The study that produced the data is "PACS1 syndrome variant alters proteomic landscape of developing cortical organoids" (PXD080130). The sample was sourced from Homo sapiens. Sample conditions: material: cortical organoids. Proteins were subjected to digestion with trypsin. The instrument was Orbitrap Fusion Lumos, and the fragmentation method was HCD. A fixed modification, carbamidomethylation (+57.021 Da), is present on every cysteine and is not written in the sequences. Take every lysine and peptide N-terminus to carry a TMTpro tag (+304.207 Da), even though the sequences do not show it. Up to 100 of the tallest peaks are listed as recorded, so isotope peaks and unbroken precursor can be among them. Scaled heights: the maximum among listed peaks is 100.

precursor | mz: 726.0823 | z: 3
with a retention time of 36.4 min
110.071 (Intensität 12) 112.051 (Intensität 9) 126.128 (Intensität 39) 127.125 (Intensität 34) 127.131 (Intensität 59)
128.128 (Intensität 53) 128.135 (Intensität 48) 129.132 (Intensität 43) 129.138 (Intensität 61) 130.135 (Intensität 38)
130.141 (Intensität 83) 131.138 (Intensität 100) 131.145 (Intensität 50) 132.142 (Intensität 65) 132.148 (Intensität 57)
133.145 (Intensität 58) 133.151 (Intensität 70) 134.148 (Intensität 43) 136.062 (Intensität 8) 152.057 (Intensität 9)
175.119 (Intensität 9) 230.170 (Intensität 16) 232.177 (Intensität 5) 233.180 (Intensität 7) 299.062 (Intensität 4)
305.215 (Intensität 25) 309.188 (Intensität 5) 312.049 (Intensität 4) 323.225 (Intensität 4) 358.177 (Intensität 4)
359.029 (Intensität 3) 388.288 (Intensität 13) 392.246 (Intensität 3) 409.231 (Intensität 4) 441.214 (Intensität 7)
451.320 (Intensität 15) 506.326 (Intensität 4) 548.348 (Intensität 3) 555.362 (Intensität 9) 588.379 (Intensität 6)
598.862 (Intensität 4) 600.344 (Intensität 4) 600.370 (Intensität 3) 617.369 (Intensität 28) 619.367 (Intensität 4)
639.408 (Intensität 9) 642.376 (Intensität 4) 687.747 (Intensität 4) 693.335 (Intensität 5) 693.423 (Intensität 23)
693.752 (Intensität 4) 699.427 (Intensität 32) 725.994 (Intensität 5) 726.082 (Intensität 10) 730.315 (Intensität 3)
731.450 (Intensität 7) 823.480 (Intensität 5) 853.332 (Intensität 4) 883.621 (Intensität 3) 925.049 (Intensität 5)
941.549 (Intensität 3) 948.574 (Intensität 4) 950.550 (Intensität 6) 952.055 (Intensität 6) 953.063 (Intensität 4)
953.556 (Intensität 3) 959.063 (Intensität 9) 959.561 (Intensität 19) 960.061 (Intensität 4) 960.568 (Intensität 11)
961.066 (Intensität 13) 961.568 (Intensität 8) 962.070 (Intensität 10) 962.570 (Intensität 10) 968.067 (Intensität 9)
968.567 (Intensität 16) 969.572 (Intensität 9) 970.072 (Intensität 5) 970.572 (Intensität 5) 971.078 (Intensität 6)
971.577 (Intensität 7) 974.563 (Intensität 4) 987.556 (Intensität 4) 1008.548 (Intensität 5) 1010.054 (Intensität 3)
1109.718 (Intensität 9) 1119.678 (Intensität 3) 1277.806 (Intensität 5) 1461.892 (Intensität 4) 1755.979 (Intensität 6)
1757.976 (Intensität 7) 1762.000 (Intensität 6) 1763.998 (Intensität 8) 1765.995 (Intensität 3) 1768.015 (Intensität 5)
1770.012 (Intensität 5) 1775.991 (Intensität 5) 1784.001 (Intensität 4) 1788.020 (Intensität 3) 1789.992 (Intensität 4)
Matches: {"SRS[+79.9663]PSPAPEKK": "99%"}
Mods: phosphorylation on S3
Formula: C74[13C]21H162N19[15N]6O29P
Error: +0.7 ppm
Share of listed intensity explained: 71%
Measured neutral mass: 2175.225 Da
Peak labels:
131.14 reporter ion
130.14 reporter ion
133.15 reporter ion
132.14 reporter ion
129.14 reporter ion
127.13 reporter ion
133.15 reporter ion
132.15 reporter ion
128.13 reporter ion
131.15 reporter ion
128.14 reporter ion
129.13 reporter ion
134.15 reporter ion
126.13 reporter ion
130.14 reporter ion
127.13 reporter ion
617.37 b3-H3PO4
305.22 tag ion
693.42 p-H3PO4^3
451.32 y1
726.08 p^3
1109.72 y4
639.41 y6^2
555.36 y4^2
731.45 y8^2
441.21 b5-H2O^2
1277.81 y6
309.19 b3-H3PO4^2
1461.89 y8
693.75 p-H3PO4^3+i
358.18 b3^2
883.62 y2
392.25 b1
548.35 b2